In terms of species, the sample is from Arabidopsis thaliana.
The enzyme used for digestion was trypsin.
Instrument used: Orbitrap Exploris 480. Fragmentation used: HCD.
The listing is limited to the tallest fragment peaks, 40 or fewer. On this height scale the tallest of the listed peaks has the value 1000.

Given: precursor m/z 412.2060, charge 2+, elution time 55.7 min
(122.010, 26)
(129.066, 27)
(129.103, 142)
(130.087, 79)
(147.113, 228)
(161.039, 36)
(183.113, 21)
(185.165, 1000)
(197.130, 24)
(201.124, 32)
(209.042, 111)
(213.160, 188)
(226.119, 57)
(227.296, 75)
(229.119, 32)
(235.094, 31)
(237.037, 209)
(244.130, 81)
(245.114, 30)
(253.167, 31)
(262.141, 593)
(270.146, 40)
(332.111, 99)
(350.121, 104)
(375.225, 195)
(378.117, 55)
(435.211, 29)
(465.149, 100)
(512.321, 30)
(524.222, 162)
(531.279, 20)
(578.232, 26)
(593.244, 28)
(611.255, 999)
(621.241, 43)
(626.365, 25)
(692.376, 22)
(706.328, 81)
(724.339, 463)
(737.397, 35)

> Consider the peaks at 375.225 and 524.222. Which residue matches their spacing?
The gap equals 148.997 and corresponds to cysteine (C) with methylthio (MMTS) blocking, which has a residue mass of 148.997.

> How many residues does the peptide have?
A total of 7 residues.

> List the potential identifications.
VLSC(mmts)IDK
Confidence: 0.99
Other contenders: none

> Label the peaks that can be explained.
  129.103 y1-18
  130.087 y1-17
  147.113 y1
  183.113 int LS-18
  185.165 a2
  201.124 int LS
  209.042 int SC(mmts)-28
  213.160 b2
  229.119 int ID
  237.037 int SC(mmts)
  244.130 y2-18
  245.114 y2-17
  262.141 y2
  332.111 int LSC(mmts)-18
  350.121 int LSC(mmts)
  375.225 y3
  378.117 int C(mmts)ID
  465.149 int SC(mmts)ID
  524.222 y4
  593.244 y5-18
  611.255 y5
  706.328 y6-18
  724.339 y6